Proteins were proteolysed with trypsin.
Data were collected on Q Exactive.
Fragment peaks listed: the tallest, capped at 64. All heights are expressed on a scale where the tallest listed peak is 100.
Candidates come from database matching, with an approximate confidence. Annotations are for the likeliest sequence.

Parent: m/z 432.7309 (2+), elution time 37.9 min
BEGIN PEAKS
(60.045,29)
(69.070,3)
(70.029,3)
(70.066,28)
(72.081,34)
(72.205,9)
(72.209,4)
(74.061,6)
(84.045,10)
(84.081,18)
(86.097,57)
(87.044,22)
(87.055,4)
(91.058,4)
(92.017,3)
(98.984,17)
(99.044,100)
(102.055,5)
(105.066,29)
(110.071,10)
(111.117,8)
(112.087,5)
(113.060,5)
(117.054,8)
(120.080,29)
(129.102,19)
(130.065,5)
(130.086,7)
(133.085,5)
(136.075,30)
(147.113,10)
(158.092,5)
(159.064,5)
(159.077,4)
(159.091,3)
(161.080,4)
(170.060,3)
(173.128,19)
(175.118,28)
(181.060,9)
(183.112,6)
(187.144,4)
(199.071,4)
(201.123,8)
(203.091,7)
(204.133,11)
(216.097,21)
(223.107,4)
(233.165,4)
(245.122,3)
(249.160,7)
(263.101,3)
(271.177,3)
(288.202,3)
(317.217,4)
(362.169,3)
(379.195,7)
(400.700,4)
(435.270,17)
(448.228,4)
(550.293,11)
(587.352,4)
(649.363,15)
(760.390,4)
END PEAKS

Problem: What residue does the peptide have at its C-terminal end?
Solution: It is arginine (R).

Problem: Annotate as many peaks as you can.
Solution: y1 +R 175.118; y2 +L 288.202; y3 +F 435.270; y4 +D 550.293; y5 +V 649.363; b2 +SQ 216.097; y1-17 158.092; y2-17 271.177; y6-17 760.390; b2-17 199.071; a1 60.045; internal-VDF 362.169; imm. V 72.081; imm. Q-17 84.045; imm. L/I 86.097; imm. R-17 112.087; imm. F 120.080

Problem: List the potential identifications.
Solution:
1) SQVDFLR | very high, 99%

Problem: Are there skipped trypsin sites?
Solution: Missed cleavages: none.

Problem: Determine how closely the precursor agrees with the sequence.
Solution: The calculated m/z is 432.7323, so the error is -3.3 ppm.

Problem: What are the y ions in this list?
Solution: y1, y2, y3, y4 and y5.